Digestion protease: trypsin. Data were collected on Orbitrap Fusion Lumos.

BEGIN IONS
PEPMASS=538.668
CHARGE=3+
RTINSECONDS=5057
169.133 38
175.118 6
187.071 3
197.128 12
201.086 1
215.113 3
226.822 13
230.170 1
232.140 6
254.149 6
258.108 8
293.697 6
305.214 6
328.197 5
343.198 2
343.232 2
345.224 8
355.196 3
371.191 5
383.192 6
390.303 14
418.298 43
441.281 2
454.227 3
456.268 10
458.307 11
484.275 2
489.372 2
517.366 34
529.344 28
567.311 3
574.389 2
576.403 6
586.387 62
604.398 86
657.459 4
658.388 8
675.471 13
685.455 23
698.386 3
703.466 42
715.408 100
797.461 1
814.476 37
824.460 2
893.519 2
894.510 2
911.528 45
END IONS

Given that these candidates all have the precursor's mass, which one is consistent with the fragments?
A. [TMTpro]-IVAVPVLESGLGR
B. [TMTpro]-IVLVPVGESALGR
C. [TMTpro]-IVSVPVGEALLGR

The peptide is [TMTpro]-IVSVPVGEALLGR (C). Number of matched b and y ions: 5 for A, 5 for B and 14 for C.

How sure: 0.99
Peaks accounted for: 175.118 y1; 232.140 y2; 345.224 y3; 458.307 y4; 529.344 y5; 658.388 y6; 715.408 y7; 814.476 y8; 911.528 y9; 456.268 y9^2; 418.298 b1; 517.366 b2; 604.398 b3; 703.466 b4; 215.113 y2-NH3; 328.197 y3-NH3; 441.281 y4-NH3; 698.386 y7-NH3; 893.519 y9-H2O; 894.510 y9-NH3; 586.387 b3-H2O; 685.455 b4-H2O; 390.303 a1; 489.372 a2; 576.403 a3; 675.471 a4; 169.133 internal VP-CO; 187.071 internal GE; 197.128 internal VP; 201.086 internal EA; 254.149 internal PVG; 258.108 internal GEA; 371.191 internal GEAL; 383.192 internal PVGE; 454.227 internal PVGEA; 567.311 internal PVGEAL; 305.214 cleaved tag